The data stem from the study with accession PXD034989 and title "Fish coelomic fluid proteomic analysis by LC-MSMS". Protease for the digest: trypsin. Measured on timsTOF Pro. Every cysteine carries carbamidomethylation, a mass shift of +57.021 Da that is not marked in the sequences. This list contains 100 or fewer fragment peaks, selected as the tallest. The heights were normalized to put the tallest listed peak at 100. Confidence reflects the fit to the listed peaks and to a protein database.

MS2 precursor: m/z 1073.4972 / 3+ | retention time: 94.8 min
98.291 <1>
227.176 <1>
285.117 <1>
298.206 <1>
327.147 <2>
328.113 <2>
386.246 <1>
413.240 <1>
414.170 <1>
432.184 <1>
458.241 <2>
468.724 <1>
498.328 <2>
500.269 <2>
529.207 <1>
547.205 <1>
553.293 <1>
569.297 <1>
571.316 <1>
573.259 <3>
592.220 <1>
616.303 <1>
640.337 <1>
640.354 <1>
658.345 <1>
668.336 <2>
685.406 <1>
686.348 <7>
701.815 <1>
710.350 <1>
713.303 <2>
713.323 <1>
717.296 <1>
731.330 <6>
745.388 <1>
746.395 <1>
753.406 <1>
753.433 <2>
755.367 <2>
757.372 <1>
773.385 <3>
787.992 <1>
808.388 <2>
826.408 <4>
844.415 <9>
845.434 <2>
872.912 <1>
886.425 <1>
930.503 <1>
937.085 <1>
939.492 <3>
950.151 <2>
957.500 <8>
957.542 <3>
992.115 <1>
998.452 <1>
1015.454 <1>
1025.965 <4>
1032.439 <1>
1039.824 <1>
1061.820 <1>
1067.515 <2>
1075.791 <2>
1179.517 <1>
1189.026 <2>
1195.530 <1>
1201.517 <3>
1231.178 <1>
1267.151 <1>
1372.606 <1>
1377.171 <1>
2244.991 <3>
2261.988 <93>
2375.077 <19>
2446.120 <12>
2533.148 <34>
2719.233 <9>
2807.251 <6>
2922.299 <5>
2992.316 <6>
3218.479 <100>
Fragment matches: 227.18 (b2), 328.11 (PDD internal), 413.24 (b4), 432.18 (SWSA internal), 458.24 (WSAI internal), 500.27 (b5), 668.34 (b6-H2O), 686.35 (b6), 745.39 (a7), 755.37 (b7-H2O), 773.39 (b7), 826.41 (b8-H2O), 844.42 (b8), 939.49 (b9-H2O), 957.50 (b9), 1179.52 (y21-NH3²⁺), 1201.52 (y10), 2244.99 (y20-NH3), 2261.99 (y20), 2375.08 (y21), 2446.12 (y22), 2533.15 (y23), 2719.23 (y24), 2992.32 (y27), 3218.48 (prec)
Likeliest peptide: LIADSWSAIPDDVDTAFSLNSDGHSYFFK (high)
Modifications: none
Molecular formula: C147H208N34O48
Calculated mass: 3217.4880 Da
Precursor mass error: -5.7 ppm
Intensity explained: 78%
Backbone bonds with an ion: 8 of 28
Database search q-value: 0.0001
Order not fixed by the main ion series: A3-D4, P10-L19, N20-K29